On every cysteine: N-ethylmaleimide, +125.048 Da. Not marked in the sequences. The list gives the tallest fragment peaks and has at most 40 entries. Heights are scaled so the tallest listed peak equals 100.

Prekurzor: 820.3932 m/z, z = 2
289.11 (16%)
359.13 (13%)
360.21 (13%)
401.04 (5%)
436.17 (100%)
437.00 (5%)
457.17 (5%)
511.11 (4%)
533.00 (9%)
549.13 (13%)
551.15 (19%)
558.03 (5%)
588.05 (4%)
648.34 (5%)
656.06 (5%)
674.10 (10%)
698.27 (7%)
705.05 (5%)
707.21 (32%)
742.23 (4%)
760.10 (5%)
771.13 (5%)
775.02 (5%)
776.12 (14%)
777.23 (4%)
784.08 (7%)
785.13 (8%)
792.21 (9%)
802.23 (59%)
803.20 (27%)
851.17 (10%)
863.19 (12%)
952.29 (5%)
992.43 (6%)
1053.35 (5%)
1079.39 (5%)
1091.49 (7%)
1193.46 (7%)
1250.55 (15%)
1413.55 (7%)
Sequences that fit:
1. LLYGNSESQVTEDGK (secure)
Molecular formula: C69H110N18O28; Theoretical neutral mass: 1638.7737 Da; Precursor mass error: -1.1 ppm; Share of listed intensity explained: 21%; Backbone bonds with an ion: 6 of 14; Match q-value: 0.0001; Measured neutral mass: 1638.772 Da; Residues whose order the peaks leave open: S6-E7, S8-V10, T11-K15
Annotated peaks: 549.13 -> y5; 698.27 -> y13-H2O++; 707.21 -> y13++; 863.19 -> y8; 1079.39 -> y10; 1091.49 -> b10; 1193.46 -> y11; 1250.55 -> y12; 1413.55 -> y13

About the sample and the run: Proteins were digested with trypsin. The mass spectrometer used was Orbitrap Fusion Lumos, with CID as the fragmentation method. Low-resolution MS/MS; allow 0.5 m/z on fragment masses.